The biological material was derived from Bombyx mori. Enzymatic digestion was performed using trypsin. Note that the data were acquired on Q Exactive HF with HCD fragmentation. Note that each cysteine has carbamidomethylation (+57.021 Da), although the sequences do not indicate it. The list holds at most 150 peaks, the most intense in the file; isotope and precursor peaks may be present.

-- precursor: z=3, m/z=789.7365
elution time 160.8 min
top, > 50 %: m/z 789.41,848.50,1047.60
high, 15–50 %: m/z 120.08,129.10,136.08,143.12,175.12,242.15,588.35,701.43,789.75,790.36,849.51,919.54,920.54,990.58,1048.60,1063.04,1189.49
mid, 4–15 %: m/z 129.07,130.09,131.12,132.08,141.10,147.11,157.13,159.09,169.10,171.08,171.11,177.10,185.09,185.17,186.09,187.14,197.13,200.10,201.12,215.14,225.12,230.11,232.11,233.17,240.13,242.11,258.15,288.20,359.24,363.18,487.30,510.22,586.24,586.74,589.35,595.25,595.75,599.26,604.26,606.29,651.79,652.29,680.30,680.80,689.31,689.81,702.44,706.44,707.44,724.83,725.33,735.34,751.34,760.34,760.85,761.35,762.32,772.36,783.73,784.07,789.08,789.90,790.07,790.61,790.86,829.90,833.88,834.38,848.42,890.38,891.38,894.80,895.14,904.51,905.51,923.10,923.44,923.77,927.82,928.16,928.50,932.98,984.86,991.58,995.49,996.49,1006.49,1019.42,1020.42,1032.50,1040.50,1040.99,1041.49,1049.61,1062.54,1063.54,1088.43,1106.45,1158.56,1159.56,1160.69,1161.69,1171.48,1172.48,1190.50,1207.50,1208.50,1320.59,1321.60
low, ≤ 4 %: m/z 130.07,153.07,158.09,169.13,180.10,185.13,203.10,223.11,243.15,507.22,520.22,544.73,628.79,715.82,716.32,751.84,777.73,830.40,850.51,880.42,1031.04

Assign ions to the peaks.
175.12 -> y1 +R; 288.20 -> y2 +I; 359.24 -> y3 +A; 487.30 -> y4 +Q; 588.35 -> y5 +T; 701.43 -> y6 +L; 848.50 -> y7 +F; 919.54 -> y8 +A; 990.58 -> y9 +A; 1047.60 -> y10 +G; 1160.69 -> y11 +I; 186.09 -> b2 +GQ; 599.26 -> b5 +FHE; 762.32 -> b6 +Y; 890.38 -> b7 +Q; 1019.42 -> b8 +E; 510.22 -> b8 2+; 1106.45 -> b9 +S; 1207.50 -> b10 +T; 604.26 -> b10 2+; 1320.59 -> b11 +I; 689.31 -> b12 2+ +G; 724.83 -> b13 2+ +A; 760.34 -> b14 2+ +A; 833.88 -> b15 2+ +F; 1040.50 -> b19 2+; 544.73 -> b9-H2O 2+; 1189.49 -> b10-H2O; 595.25 -> b10-H2O 2+; 651.79 -> b11-H2O 2+; 680.30 -> b12-H2O 2+; 715.82 -> b13-H2O 2+; 751.34 -> b14-H2O 2+; 158.09 -> a2; 783.73 -> prec-H2O 3+; 129.07 -> int. GA; 157.13 -> int. AI-CO; 185.13 -> int. AI; 187.14 -> int. TI-CO; 197.13 -> int. TI-H2O; 200.10 -> int. QA; 215.14 -> int. TI; 230.11 -> int. TQ; 242.15 -> int. IGA; 120.08 -> immonium F; 136.08 -> immonium Y; 243.15 -> int. IGA isotope; 589.35 -> y5 isotope; 595.75 -> b10-H2O 2+ isotope; 652.29 -> b11-H2O 2+ isotope; 680.80 -> b12-H2O 2+ isotope; 689.81 -> b12 2+ isotope; 702.44 -> y6 isotope; 716.32 -> b13-H2O 2+ isotope; 725.33 -> b13 2+ isotope; 751.84 -> b14-H2O 2+ isotope; 760.85 -> b14 2+ isotope; 761.35 -> b14 2+ 2nd isotope; 784.07 -> prec-H2O 3+ isotope; 834.38 -> b15 2+ isotope; 849.51 -> y7 isotope; 850.51 -> y7 2nd isotope; 891.38 -> b7 isotope; 920.54 -> y8 isotope; 991.58 -> y9 isotope; 1020.42 -> b8 isotope; 1040.99 -> b19 2+ isotope; 1041.49 -> b19 2+ 2nd isotope; 1048.60 -> y10 isotope; 1049.61 -> y10 2nd isotope; 1161.69 -> y11 isotope; 1190.50 -> b10-H2O isotope; 1208.50 -> b10 isotope; 1321.60 -> b11 isotope

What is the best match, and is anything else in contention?
GQFHEYQESTIGAAFLTQAIR (high)
Likely co-fragmented peptide: GISYYFLEVECAK (2+, m/z 789.89): 147.11 -> y1; 171.11 -> b2; 258.15 -> b3; 507.22 -> y4; 606.29 -> y5; 735.34 -> y6; 848.42 -> y7; 995.49 -> y8; 1158.56 -> y9